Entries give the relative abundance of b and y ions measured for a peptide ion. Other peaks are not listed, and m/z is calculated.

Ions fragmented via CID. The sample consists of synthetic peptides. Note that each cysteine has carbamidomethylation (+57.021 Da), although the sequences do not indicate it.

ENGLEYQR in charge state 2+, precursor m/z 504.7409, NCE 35
175.119	18	y1+
244.093	4	b2+
298.145	1	y4++
301.114	2	b3+
303.178	34	y2+
354.687	1	y5++
383.198	9	y6++
414.198	5	b4+
440.220	2	y7++
466.241	99	y3+
543.241	4	b5+
595.283	100	y4+
706.304	1	b6+
708.367	6	y5+
765.389	21	y6+
834.363	2	b7+
879.432	1	y7+

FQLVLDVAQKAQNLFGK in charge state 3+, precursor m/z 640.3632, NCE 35
204.134	1	y2+
276.134	75	b2+
289.668	1	y5++
351.203	4	y3+
353.698	1	y6++
389.216	32	y7++
389.218	32	b3+
453.264	4	y8++
464.287	2	y4+
488.287	13	b4+
517.293	2	y9++
552.812	8	y10++
571.832	2	b10++
578.330	5	y5+
601.371	5	b5+
602.346	18	y11++
607.351	4	b11++
659.859	12	y12++
671.380	2	b12++
706.388	8	y6+
716.398	52	b6+
716.401	52	y13++
728.401	3	b13++
765.936	100	y14++
777.425	7	y7+
784.943	5	b14++
815.466	4	b7+
858.478	4	b15++
886.503	16	b8+
886.507	16	y16++
886.988	16	b16++
905.520	2	y8+
1014.562	2	b9+
1033.579	1	y9+
1104.616	1	y10+
1142.657	1	b10+
1203.684	1	y11+
1213.694	1	b11+
1318.711	1	y12+
1341.753	1	b12+
1431.795	1	y13+
1568.880	1	b14+

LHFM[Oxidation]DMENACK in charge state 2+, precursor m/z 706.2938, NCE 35
251.150	34	b2+
307.143	6	y2+
311.137	1	y5++
376.657	1	y6++
378.181	4	y3+
396.164	1	b6++
398.219	20	b3+
434.170	1	y7++
492.223	10	y4+
507.688	1	y8++
517.707	1	b8++
545.254	6	b4+
553.226	3	b9++
581.222	3	y9++
621.266	8	y5+
633.241	1	b10++
649.752	55	y10++
660.281	16	b5+
752.307	20	y6+
791.321	5	b6+
867.333	15	y7+
920.364	10	b7+
1014.369	25	y8+
1034.407	5	b8+
1105.444	10	b9+
1161.437	100	y9+
1265.475	6	b10+
1298.496	1	y10+

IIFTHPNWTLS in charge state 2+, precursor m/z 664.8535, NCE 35
219.134	6	y2+
227.175	7	b2+
306.679	1	b5++
320.182	5	y3+
355.205	1	b6++
374.244	1	b3+
412.227	1	b7++
427.711	1	y7++
475.292	2	b4+
478.235	1	y8++
505.266	2	b8++
506.261	3	y4+
551.769	4	y9++
555.790	71	b9++
608.311	3	y10++
612.332	100	b10++
612.350	100	b5+
620.304	2	y5+
709.403	1	b6+
717.357	10	y6+
823.446	5	b7+
854.416	5	y7+
955.463	6	y8+
1009.525	31	b8+
1102.532	38	y9+
1110.573	74	b9+
1215.616	1	y10+
1223.657	3	b10+

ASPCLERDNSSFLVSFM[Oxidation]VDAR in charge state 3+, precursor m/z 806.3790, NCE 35
246.156	5	y2+
256.129	1	b3+
304.147	2	y5++
361.183	5	y3+
407.697	1	b7++
416.160	3	b4+
460.251	12	y4+
465.211	3	b8++
470.731	4	y8++
522.232	4	b9++
527.273	20	y9++
529.244	5	b5+
565.748	6	b10++
607.287	13	y5+
609.264	8	b11++
644.324	4	y11++
658.286	5	b6+
682.799	18	b12++
739.341	52	b13++
754.355	53	y6+
788.875	100	b14++
814.388	5	b7+
832.391	21	b15++
841.387	73	y7+
880.425	6	y15++
905.925	5	b16++
940.456	36	y8+
944.947	11	y16++
979.443	18	b17++
1028.977	7	b18++
1053.540	15	y9+
1081.504	4	y18++
1086.490	37	b19++
1122.009	5	b20++
1130.490	10	b10+
1173.546	1	y20++
1200.608	8	y10+
1217.521	4	b11+
1287.640	2	y11+
1364.590	3	b12+
1374.672	1	y12+
1477.674	1	b13+
1576.742	2	b14+
1957.878	1	b17+

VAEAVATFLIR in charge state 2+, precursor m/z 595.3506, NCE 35
171.113	2	b2+
175.119	4	y1+
288.203	25	y2+
300.155	7	b3+
325.205	1	y5++
360.724	1	y6++
371.193	20	b4+
401.287	19	y3+
410.258	1	y7++
445.777	1	y8++
470.261	54	b5+
510.298	13	y9++
541.298	30	b6+
545.816	1	y10++
548.355	28	y4+
642.346	13	b7+
649.403	44	y5+
720.440	100	y6+
789.414	10	b8+
819.509	29	y7+
890.546	15	y8+
902.498	25	b9+
1015.582	17	b10+
1019.588	12	y9+
1090.625	1	y10+

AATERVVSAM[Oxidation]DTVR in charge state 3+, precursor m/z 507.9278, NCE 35
143.081	1	b2+
175.119	4	y1+
188.121	1	y3++
244.129	2	b3+
265.140	1	b5++
274.187	1	y2+
314.674	6	b6++
319.152	10	y5++
364.208	28	b7++
373.172	1	b4+
375.235	5	y3+
398.187	40	y7++
407.725	4	b8++
443.243	9	b9++
447.721	6	y8++
490.262	28	y4+
516.761	1	b10++
529.273	2	b5+
574.274	3	b11++
575.306	8	y10++
624.798	2	b12++
628.341	11	b6+
637.297	19	y5+
639.827	16	y11++
674.332	2	b13++
690.351	100	y12++
708.334	8	y6+
725.870	3	y13++
727.410	14	b7+
795.367	35	y7+
814.442	4	b8+
885.479	2	b9+
894.435	1	y8+
993.503	1	y9+
1032.514	1	b10+

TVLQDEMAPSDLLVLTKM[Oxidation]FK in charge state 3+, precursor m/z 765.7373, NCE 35
285.159	1	y4++
294.181	1	y2+
314.207	7	b3+
392.225	1	y6++
441.217	2	y3+
441.760	1	y7++
442.266	4	b4+
498.302	1	y8++
554.844	2	y9++
557.293	4	b5+
569.312	2	y4+
612.357	3	y10++
655.873	11	y11++
670.359	6	y5+
686.336	5	b6+
704.399	24	y12++
739.918	38	y13++
783.443	2	y6+
805.438	31	y14++
817.376	3	b7+
869.960	26	y15++
882.512	3	y7+
888.413	4	b8+
927.473	100	y16++
927.998	100	b17++
985.466	1	b9+
991.502	55	y17++
995.596	2	y8+
1001.515	3	b18++
1072.498	1	b10+
1075.050	2	b19++
1108.680	1	y9+
1187.525	1	b11+
1223.707	1	y10+
1300.609	1	b12+
1310.739	1	y11+
1407.792	1	y12+
1413.693	1	b13+
1609.869	1	y14+

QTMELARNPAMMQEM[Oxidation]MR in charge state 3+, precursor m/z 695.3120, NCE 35
227.101	4	y3++
230.114	4	b2+
291.622	1	y4++
306.159	6	y2+
355.652	3	y5++
361.154	4	b3+
415.713	4	b7++
421.172	20	y6++
453.195	20	y3+
486.692	22	y7++
490.197	10	b4+
521.261	16	b9++
522.211	3	y8++
556.779	48	b10++
570.737	46	y9++
582.237	65	y4+
603.281	9	b5+
622.300	44	b11++
627.759	24	y10++
674.318	33	b6+
687.820	19	b12++
705.809	33	y11++
710.296	65	y5+
741.328	56	y12++
751.849	22	b13++
797.870	49	y13++
816.371	14	b14++
830.419	22	b7+
841.336	83	y6+
862.391	43	y14++
889.888	6	b15++
927.911	98	y15++
944.462	16	b8+
955.409	22	b16++
972.377	100	y7+
978.435	17	y16++
1041.515	5	b9+
1043.414	8	y8+
1112.552	8	b10+
1140.467	11	y9+
1243.592	16	b11+
1254.510	3	y10+
1374.633	1	b12+

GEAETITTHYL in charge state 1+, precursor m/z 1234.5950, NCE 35
387.151	1	b4+
432.224	11	y3+
488.199	1	b5+
533.272	7	y4+
601.283	3	b6+
634.320	13	y5+
702.330	1	b7+
747.404	4	y6+
803.378	3	b8+
848.451	8	y7+
940.437	41	b9+
977.494	3	y8+
1048.531	13	y9+
1103.500	100	b10+
1177.573	1	y10+

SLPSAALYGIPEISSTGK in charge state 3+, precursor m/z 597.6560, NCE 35
201.123	5	b2+
204.134	1	y2+
240.127	1	y5++
296.669	1	y6++
298.176	1	b3+
305.182	1	y3+
361.190	1	y7++
385.208	1	b4+
392.214	2	y4+
409.716	26	y8++
456.245	1	b5+
466.258	1	y9++
479.246	2	y5+
494.769	1	y10++
527.282	2	b6+
576.301	2	y11++
592.330	1	y6+
632.843	1	y12++
640.366	1	b7+
668.361	2	y13++
703.880	1	y14++
721.373	1	y7+
747.396	1	y15++
795.922	100	y16++
803.430	1	b8+
818.425	17	y8+
852.464	1	y17++
860.451	4	b9+
931.509	1	y9+
973.535	6	b10+
988.531	1	y10+
1070.588	1	b11+
1151.594	1	y11+
1199.631	1	b12+